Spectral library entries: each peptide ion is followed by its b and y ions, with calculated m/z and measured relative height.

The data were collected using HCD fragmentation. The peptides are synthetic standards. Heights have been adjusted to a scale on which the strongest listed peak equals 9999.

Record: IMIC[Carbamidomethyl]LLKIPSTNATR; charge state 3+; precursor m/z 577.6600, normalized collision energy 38
> peak 175.119 I=694 "y1"
> peak 245.132 I=1876 "b2"
> peak 276.167 I=159 "y2"
> peak 347.204 I=241 "y3"
> peak 358.216 I=243 "b3"
> peak 373.693 I=839 "y7++"
> peak 430.235 I=47 "y8++"
> peak 461.247 I=458 "y4"
> peak 494.283 I=94 "y9++"
> peak 518.247 I=841 "b4"
> peak 550.825 I=47 "y10++"
> peak 562.294 I=815 "y5"
> peak 631.331 I=576 "b5"
> peak 649.326 I=1527 "y6"
> peak 687.382 I=555 "y12++"
> peak 743.924 I=205 "y13++"
> peak 744.415 I=254 "b6"
> peak 746.379 I=9999 "y7"
> peak 809.444 I=130 "y14++"
> peak 859.463 I=2490 "y8"
> peak 872.510 I=183 "b7"
> peak 985.594 I=89 "b8"
> peak 987.558 I=1899 "y9"
> peak 1100.642 I=986 "y10"
> peak 1213.726 I=380 "y11"
> peak 1373.757 I=134 "y12"

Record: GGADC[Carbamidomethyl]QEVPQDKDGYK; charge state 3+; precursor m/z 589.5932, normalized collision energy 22
> peak 115.050 I=564 "b2"
> peak 147.113 I=76 "y1"
> peak 186.087 I=1703 "b3"
> peak 301.114 I=1747 "b4"
> peak 305.663 I=117 "y5++"
> peak 367.198 I=511 "y3"
> peak 461.145 I=682 "b5"
> peak 475.733 I=8564 "y8++"
> peak 525.267 I=2917 "y9++"
> peak 589.788 I=4680 "y10++"
> peak 653.817 I=3203 "y11++"
> peak 700.791 I=271 "b13++"
> peak 718.246 I=1099 "b7"
> peak 725.346 I=249 "y6"
> peak 733.833 I=5961 "y12++"
> peak 791.346 I=9999 "y13++"
> peak 817.315 I=1754 "b8"
> peak 826.865 I=3652 "y14++"
> peak 950.458 I=1173 "y8"

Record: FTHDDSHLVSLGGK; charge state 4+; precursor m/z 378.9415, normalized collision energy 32
> peak 131.081 I=117 "y3++"
> peak 147.113 I=4604 "y1"
> peak 187.624 I=111 "y4++"
> peak 193.595 I=102 "b3++"
> peak 204.134 I=3515 "y2"
> peak 249.123 I=511 "b2"
> peak 261.156 I=9999 "y3"
> peak 280.781 I=170 "b7+++"
> peak 338.186 I=269 "y10+++"
> peak 374.240 I=1820 "y4"
> peak 380.509 I=88 "b10+++"
> peak 386.182 I=380 "b3"
> peak 405.745 I=185 "y8++"
> peak 420.667 I=7074 "b7++"
> peak 422.214 I=341 "y12+++"
> peak 449.261 I=227 "y9++"
> peak 455.897 I=154 "y13+++"
> peak 461.272 I=3098 "y5"
> peak 477.209 I=3112 "b8++"
> peak 501.209 I=306 "b4"
> peak 526.743 I=648 "b9++"
> peak 560.340 I=1616 "y6"
> peak 570.259 I=432 "b10++"
> peak 616.236 I=638 "b5"
> peak 673.424 I=796 "y7"
> peak 703.268 I=1743 "b6"
> peak 840.327 I=2304 "b7"
> peak 953.411 I=202 "b8"

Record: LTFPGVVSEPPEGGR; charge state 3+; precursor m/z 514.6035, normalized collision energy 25
> peak 175.119 I=593 "y1"
> peak 215.139 I=3134 "b2"
> peak 258.132 I=587 "y5++"
> peak 306.659 I=9999 "y6++"
> peak 515.257 I=6215 "y5"
> peak 590.801 I=9687 "y12++"
> peak 612.310 I=6254 "y6"
> peak 664.336 I=7133 "y13++"
> peak 828.385 I=843 "y8"
> peak 927.453 I=1351 "y9"
> peak 930.493 I=908 "b9"
> peak 1180.596 I=564 "y12"

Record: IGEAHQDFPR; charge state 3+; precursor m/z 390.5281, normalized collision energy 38
> peak 171.113 I=382 "b2"
> peak 175.119 I=3652 "y1"
> peak 210.124 I=173 "y3++"
> peak 272.172 I=3484 "y2"
> peak 400.196 I=3559 "y6++"
> peak 419.240 I=9999 "y3"
> peak 435.714 I=540 "y7++"
> peak 500.236 I=199 "y8++"
> peak 528.747 I=183 "y9++"
> peak 534.267 I=3278 "y4"
> peak 662.326 I=7841 "y5"
> peak 799.385 I=2115 "y6"
> peak 870.422 I=1185 "y7"

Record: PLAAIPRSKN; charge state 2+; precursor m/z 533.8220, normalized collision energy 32
> peak 133.061 I=2323 "y1"
> peak 211.144 I=3798 "b2"
> peak 282.181 I=1994 "b3"
> peak 353.218 I=2632 "b4"
> peak 601.342 I=5790 "y5"
> peak 714.426 I=1615 "y6"
> peak 785.463 I=2810 "y7"
> peak 856.500 I=9999 "y8"
> peak 969.584 I=2824 "y9"